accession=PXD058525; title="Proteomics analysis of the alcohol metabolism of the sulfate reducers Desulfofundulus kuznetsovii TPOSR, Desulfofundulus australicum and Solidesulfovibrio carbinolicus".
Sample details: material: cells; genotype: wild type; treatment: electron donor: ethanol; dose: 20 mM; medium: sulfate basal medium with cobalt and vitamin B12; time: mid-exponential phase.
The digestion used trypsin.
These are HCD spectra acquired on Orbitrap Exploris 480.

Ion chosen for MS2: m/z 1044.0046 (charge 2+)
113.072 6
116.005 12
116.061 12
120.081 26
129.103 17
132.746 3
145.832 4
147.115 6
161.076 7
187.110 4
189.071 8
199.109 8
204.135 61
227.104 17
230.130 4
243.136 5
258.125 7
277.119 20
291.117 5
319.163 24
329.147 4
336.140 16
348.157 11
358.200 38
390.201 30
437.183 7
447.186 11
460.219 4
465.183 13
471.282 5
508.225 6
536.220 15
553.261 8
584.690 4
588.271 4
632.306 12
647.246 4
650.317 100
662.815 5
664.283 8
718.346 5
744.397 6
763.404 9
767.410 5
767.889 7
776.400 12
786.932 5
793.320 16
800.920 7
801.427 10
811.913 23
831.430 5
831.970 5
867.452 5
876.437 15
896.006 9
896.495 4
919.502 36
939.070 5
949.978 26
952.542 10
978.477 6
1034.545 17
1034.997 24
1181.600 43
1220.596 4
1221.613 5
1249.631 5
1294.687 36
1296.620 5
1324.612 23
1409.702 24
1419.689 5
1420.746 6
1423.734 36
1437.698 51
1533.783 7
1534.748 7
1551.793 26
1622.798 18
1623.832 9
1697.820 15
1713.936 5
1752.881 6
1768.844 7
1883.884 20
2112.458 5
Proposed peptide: GMFEAQEIFDRIPYADGK (99%)
PTMs: none | Mass error: +5.6 ppm | Cleavages seen: 16 of 17 | Source protein: sulfate adenylyltransferase (sat, A0A4P6HMC6) | Location: 317-334 | Specificity: one end was not made by the enzyme
Fragment matches: y6 = 650.317; y2 = 204.135; b12 = 1437.698; y10 = 1181.600; y11 = 1294.687; y12 = 1423.734; y8 = 919.502; y4 = 390.201; imm(F) = 120.081; y13 = 1551.793; y16 2+ = 949.978; y3 = 319.163; a12 = 1409.702; p-H2O 2+ = 1034.997; b11 = 1324.612; y14 2+ = 811.913; b16 = 1883.884; int(FE) = 277.119; y1-H2O = 129.103; y9 = 1034.545; b3 = 336.140; b7 = 793.320; y15 2+ = 876.437; b14 = 1697.820; b5 = 536.220; b4 = 465.183; y13 2+ = 776.400; y6-H2O = 632.306; int(FEA) = 348.157; y7 = 763.404; b6 = 664.283; b2 = 189.071; y5 = 553.261; b13 = 1534.748; b15 = 1768.844; y13-H2O = 1533.783; y13-NH3 2+ = 767.889; a2 = 161.076; y1 = 147.115; a5 = 508.225; b11 2+ = 662.815; b12-H2O = 1419.689; a11 = 1296.620; int(EI) = 243.136; int(EAQ) = 329.147; b6-NH3 = 647.246; y2-NH3 = 187.110